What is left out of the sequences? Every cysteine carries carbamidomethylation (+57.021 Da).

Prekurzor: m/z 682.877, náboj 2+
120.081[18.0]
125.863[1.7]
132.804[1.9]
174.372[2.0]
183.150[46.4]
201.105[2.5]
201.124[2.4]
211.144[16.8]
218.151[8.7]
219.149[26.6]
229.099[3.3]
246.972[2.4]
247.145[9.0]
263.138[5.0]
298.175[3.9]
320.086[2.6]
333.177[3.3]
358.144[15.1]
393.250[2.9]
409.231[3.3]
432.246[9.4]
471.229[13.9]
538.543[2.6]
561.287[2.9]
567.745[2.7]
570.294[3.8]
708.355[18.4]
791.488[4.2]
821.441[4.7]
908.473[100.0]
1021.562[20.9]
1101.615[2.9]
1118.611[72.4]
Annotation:
y8 908.473
y10 1118.611
internal-PI-CO 183.150
a2 219.149
y9 1021.562
y6 708.355
imm. F 120.081
internal-PI 211.144
y4 432.246
b2 247.145
y2 218.151
y7 821.441
internal-PIS 298.175
y3 333.177
y5 561.287
y2-NH3 201.124
Likeliest peptide: VFPISIFEVDAK
Match confidence: firm, 99%
Close rivals: -
Modified residues: none; Explained intensity: 83%; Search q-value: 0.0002; Taxon: Trichoplusia ni; Observed mass: 1363.739 Da; Residues whose order the peaks leave open: V1-F2, A11-K12

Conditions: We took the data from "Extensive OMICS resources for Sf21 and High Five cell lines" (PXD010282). Species listed for the study: Spodoptera frugiperda and Trichoplusia ni. Proteins were proteolysed with trypsin. These are deconvoluted peaks, so an ion of higher charge, the precursor included, can appear at its 1+ m/z.